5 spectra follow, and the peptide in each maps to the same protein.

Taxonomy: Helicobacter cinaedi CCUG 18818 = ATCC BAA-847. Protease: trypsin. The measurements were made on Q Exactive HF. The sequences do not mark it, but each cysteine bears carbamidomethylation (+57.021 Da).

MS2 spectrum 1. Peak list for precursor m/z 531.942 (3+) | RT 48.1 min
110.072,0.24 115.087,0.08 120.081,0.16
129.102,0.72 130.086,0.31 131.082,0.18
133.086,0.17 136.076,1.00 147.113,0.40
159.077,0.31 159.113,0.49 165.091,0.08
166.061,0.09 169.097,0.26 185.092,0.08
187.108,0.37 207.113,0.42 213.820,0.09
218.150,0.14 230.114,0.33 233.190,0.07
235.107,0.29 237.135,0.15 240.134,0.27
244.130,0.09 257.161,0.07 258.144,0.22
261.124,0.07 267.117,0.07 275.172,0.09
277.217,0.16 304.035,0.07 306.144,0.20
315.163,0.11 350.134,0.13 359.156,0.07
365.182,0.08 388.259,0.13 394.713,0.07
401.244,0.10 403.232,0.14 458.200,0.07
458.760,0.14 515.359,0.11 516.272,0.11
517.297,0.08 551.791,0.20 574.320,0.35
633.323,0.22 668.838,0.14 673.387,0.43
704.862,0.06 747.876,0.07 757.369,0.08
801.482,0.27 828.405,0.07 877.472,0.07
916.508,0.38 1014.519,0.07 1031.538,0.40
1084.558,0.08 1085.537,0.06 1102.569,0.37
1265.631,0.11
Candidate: VSAAYADDKVGELQK
Assignment confidence: 0.99
Could also be: none close
Marked peaks: y1-H2O = 129.10, y1-NH3 = 130.09, internal SA-CO = 131.08, Y immonium = 136.08, y1 = 147.11, internal SA = 159.08, a2 = 159.11, b2-H2O = 169.10, b2 = 187.11, internal AY-CO = 207.11, internal SAA = 230.11, internal AY = 235.11, b3-H2O = 240.13, internal DK = 244.13, y2-H2O = 257.16, b3 = 258.14, y2 = 275.17, internal AAY = 306.14, internal YAD = 350.13, internal DDK = 359.16, y3 = 388.26, y7^2+ = 401.24, y8^2+ = 458.76, y9^2+ = 516.27, y4 = 517.30, y10^2+ = 551.79, y5 = 574.32, y11^2+ = 633.32, y12^2+ = 668.84, y6 = 673.39, y14^2+ = 747.88, y7 = 801.48, y8 = 916.51, y9-NH3 = 1014.52, y9 = 1031.54, y10-H2O = 1084.56, y10-NH3 = 1085.54, y10 = 1102.57, y11 = 1265.63

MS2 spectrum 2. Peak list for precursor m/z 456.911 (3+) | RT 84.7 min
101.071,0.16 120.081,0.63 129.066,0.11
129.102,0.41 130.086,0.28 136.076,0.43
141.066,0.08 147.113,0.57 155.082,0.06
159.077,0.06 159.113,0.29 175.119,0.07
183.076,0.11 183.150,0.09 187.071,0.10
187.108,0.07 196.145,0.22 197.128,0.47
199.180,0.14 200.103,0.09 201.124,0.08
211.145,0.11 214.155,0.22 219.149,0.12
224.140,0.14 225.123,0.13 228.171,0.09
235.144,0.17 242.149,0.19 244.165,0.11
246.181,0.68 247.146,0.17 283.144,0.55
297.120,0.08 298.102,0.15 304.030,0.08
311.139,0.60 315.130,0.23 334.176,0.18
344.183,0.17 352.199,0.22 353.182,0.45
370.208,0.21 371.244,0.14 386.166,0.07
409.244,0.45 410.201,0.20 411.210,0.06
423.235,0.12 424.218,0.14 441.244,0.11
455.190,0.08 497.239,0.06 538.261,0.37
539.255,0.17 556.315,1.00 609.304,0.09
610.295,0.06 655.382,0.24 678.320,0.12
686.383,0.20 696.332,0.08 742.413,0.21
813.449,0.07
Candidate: QIQADASVFYVK
Assignment confidence: 0.99
Could also be: none close
Marked peaks: a1 = 101.07, F immonium = 120.08, y1-H2O = 129.10, y1-NH3 = 130.09, Y immonium = 136.08, internal AS-H2O = 141.07, y1 = 147.11, internal AS = 159.08, internal SV-CO = 159.11, internal AD = 187.07, internal SV = 187.11, internal QA = 200.10, a2 = 214.16, internal VF-CO = 219.15, b2-H2O = 224.14, b2-NH3 = 225.12, y2-H2O = 228.17, b2 = 242.15, y2 = 246.18, internal VF = 247.15, internal FY-CO = 283.14, internal FY = 311.14, internal QAD = 315.13, internal SVF = 334.18, b3-H2O = 352.20, b3-NH3 = 353.18, b3 = 370.21, internal QADA = 386.17, y3 = 409.24, b4-H2O = 423.24, b4-NH3 = 424.22, b4 = 441.24, internal SVFY = 497.24, b5-H2O = 538.26, y4 = 556.32, b6-H2O = 609.30, y5 = 655.38, b7-H2O = 696.33, y6 = 742.41, y7 = 813.45

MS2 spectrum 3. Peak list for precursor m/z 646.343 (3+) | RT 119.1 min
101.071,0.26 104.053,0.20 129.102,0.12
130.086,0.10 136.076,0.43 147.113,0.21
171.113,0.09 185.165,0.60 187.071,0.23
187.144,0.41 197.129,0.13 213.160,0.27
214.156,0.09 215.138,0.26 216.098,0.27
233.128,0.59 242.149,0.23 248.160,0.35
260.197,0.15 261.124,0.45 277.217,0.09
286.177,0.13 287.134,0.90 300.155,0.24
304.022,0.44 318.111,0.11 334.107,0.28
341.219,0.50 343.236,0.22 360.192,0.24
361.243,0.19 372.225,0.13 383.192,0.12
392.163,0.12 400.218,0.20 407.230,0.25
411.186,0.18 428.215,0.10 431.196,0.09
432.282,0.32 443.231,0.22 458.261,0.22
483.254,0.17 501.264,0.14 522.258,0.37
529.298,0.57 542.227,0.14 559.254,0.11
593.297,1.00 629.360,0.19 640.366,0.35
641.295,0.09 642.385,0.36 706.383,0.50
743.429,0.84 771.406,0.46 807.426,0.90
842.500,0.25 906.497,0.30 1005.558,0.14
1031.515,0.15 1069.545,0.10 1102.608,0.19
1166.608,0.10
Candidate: VLQLGEMPYVTLADM(+15.99)LK
Assignment confidence: 0.99
Could also be: none close
Marked peaks: Q immonium = 101.07, M immonium = 104.05, y1-H2O = 129.10, y1-NH3 = 130.09, Y immonium = 136.08, y1 = 147.11, a2 = 185.17, b2 = 213.16, y2 = 260.20, internal TLA = 286.18, internal LGE = 300.16, internal GEM = 318.11, internal ADM(+15.99) = 334.11, b3 = 341.22, y3-CH4SO = 343.24, internal PYV = 360.19, internal MPY = 392.16, y3 = 407.23, internal QLGE = 428.22, internal LGEM = 431.20, y4-CH4SO = 458.26, y4 = 522.26, y5-CH4SO = 529.30, y5 = 593.30, b6 = 640.37, y6-CH4SO = 642.39, y6 = 706.38, y7-CH4SO = 743.43, b7 = 771.41, y7 = 807.43, y8-CH4SO = 842.50, y8 = 906.50, y9-CH4SO = 1005.56, b9 = 1031.52, y10-CH4SO = 1102.61, y10 = 1166.61

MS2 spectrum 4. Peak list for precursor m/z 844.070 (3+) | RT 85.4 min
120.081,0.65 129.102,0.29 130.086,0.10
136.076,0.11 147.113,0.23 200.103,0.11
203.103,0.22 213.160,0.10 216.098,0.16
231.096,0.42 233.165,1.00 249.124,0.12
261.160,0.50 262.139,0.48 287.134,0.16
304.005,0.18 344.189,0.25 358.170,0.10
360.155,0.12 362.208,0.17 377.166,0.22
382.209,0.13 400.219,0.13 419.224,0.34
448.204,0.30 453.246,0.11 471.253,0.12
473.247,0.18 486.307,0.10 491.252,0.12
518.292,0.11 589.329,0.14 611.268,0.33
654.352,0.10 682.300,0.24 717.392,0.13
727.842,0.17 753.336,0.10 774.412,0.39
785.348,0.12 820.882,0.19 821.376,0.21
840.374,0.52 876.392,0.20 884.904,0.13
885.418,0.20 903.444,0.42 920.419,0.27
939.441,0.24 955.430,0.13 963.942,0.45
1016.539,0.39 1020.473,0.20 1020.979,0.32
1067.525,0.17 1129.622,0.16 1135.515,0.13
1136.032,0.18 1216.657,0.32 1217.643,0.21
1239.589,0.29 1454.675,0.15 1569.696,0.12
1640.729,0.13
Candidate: LFTELSAQADSQGDKVSAAYADDK
Assignment confidence: 0.99
Could also be: none close
Marked peaks: F immonium = 120.08, y1-H2O = 129.10, y1-NH3 = 130.09, Y immonium = 136.08, y1 = 147.11, internal AQ = 200.10, internal TE-CO = 203.10, internal SQ = 216.10, internal TE = 231.10, a2 = 233.17, internal FT = 249.12, b2 = 261.16, y2 = 262.14, internal SAQ = 287.13, internal SAQA = 358.17, b3 = 362.21, y3 = 377.17, y4 = 448.20, b4-H2O = 473.25, b4 = 491.25, y5 = 611.27, y6 = 682.30, y14^2+ = 727.84, y7 = 753.34, y15^2+ = 785.35, y16^2+ = 820.88, y16^2+ M+1 = 821.38, y8 = 840.37, y17-NH3^2+ = 876.39, y17^2+ = 884.90, y18^2+ = 920.42, y9 = 939.44, y19-NH3^2+ = 955.43, y19^2+ = 963.94, y20^2+ = 1020.47, y20^2+ M+1 = 1020.98, y10 = 1067.53, y22^2+ = 1135.52, y12 = 1239.59, y14 = 1454.68, y15 = 1569.70, y16 = 1640.73
Probable co-eluting peptide: ALNTASLIEGGAAVNTGK/2 at m/z 843.96, with b4 = 400.22, y4 = 419.22, b5 = 471.25, y5 = 518.29, y6 = 589.33, y8 = 717.39, y9 = 774.41, y11 = 1016.54, y12 = 1129.62, y13 = 1216.66

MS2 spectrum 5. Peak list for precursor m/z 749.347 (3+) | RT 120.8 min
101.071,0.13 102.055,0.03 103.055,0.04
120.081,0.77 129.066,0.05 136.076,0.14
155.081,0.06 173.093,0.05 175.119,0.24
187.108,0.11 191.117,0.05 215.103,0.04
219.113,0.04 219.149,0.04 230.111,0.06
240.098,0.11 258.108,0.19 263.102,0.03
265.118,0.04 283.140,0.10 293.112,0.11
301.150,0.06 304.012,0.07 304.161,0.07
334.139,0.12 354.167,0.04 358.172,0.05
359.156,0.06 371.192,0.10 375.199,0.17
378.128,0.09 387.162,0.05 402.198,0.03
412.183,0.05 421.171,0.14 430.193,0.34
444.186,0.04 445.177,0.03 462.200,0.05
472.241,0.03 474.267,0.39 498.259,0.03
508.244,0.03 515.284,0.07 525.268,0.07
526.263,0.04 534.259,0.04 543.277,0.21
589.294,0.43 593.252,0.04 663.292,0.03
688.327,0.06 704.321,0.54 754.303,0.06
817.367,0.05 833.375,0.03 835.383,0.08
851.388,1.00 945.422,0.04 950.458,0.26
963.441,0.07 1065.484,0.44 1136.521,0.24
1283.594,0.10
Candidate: ATQEIYEQFADVFDDVAER
Assignment confidence: 0.99
Could also be: none close
Marked peaks: Q immonium = 101.07, E immonium = 102.06, F immonium = 120.08, Y immonium = 136.08, b2-H2O = 155.08, b2 = 173.09, y1 = 175.12, internal DV-CO = 187.11, internal FA-CO = 191.12, internal DV = 215.10, internal FA = 219.11, internal TQ = 230.11, internal QE-H2O = 240.10, internal QE = 258.11, internal FD = 263.10, internal YE-CO = 265.12, b3-H2O = 283.14, internal YE = 293.11, b3 = 301.15, y2 = 304.16, internal FAD = 334.14, y3-NH3 = 358.17, internal TQE = 359.16, internal QEI = 371.19, y3 = 375.20, internal FDD = 378.13, a4 = 402.20, b4-H2O = 412.18, internal YEQ = 421.17, b4 = 430.19, internal QFAD = 462.20, internal TQEI = 472.24, y4 = 474.27, a5 = 515.28, b5-H2O = 525.27, internal QEIY = 534.26, b5 = 543.28, y5 = 589.29, b6-H2O = 688.33, y6 = 704.32, b7-H2O = 817.37, y7-H2O = 833.38, b7 = 835.38, y7 = 851.39, b8-H2O = 945.42, y8 = 950.46, b8 = 963.44, y9 = 1065.48, y10 = 1136.52, y11 = 1283.59

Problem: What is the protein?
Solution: Ferritin-like protein (napA, A0AAI8MLH8).

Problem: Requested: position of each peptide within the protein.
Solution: QIQADASVFYVK (10-21), ATQEIYEQFADVFDDVAER (40-58), VLQLGEMPYVTLADMLK (59-75), LFTELSAQADSQGDKVSAAYADDK (106-129), VSAAYADDKVGELQK (121-135).

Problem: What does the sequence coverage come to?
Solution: Of 145 residues, they cover 78 (54%).